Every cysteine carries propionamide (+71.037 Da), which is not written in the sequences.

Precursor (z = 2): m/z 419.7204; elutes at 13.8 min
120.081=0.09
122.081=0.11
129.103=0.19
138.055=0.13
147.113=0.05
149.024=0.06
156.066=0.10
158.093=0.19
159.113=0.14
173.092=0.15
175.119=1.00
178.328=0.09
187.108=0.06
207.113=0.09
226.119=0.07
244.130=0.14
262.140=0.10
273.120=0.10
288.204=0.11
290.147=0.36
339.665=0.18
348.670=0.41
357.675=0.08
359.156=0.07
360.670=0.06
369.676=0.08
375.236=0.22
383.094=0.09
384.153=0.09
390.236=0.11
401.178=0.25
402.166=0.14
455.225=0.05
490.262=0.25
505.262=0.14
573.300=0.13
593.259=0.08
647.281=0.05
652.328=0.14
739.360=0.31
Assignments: 147.113 -> y1+ +K; 262.140 -> y2+ +D; 390.236 -> y3+ +K; 505.262 -> y4+ +D; 652.328 -> y5+ +F; 739.360 -> y6+ +S; 187.108 -> b2+ +VS; 129.103 -> y1-H2O+; 244.130 -> y2-H2O+; 159.113 -> a2+; 359.156 -> internal DKD; 120.081 -> immonium F
Likeliest peptide: VSFDKDK
How sure: 99%
Intensity explained: 25%; Cleavages seen: 6 of 6; Order taken from the database: none

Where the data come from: Recorded for this sample: organism: Arabidopsis thaliana; material: recombinant DMC1 protein purified from Escherichia coli; treatment: in vitro ubiquitination assay. The sample was digested using trypsin. Instrument = Orbitrap Fusion Lumos.